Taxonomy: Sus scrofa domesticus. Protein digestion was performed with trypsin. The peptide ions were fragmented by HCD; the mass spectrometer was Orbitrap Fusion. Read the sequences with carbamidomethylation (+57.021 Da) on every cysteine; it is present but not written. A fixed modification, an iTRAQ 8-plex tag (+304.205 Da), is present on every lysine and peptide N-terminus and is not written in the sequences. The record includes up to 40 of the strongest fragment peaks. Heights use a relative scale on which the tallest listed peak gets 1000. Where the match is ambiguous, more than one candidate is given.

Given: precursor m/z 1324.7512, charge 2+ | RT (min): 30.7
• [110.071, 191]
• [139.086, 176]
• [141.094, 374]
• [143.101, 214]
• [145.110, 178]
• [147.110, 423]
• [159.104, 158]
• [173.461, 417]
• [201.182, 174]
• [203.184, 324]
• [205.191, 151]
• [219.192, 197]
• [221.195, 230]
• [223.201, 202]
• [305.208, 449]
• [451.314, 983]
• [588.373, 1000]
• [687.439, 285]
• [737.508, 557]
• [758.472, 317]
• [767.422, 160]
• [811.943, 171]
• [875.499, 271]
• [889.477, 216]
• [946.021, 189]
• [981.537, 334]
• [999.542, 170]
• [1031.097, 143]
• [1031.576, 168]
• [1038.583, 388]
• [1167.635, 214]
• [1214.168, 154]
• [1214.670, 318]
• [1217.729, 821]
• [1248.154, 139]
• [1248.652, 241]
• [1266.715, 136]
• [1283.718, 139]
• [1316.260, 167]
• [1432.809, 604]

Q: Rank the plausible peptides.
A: KGEDEVVTSSHLAVHK (confident)

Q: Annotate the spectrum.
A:
110.071,immonium H
305.208,cleaved tag
451.314,y1
588.373,y2
687.439,y3
737.508,b1
758.472,y4
811.943,b10-H2O^2
889.477,b11^2
946.021,b12^2
981.537,b13^2
1038.583,b4
1167.635,b5
1266.715,b6
1283.718,y9
1316.260,precursor-NH3^2

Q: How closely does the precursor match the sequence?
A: Calculation gives m/z 1324.7603, hence an error of -6.9 ppm.

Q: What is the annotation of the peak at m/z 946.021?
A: Identity of m/z 946.021: b12^2 - the first 12 residues (KGEDEVVTSSHL), charge 2+.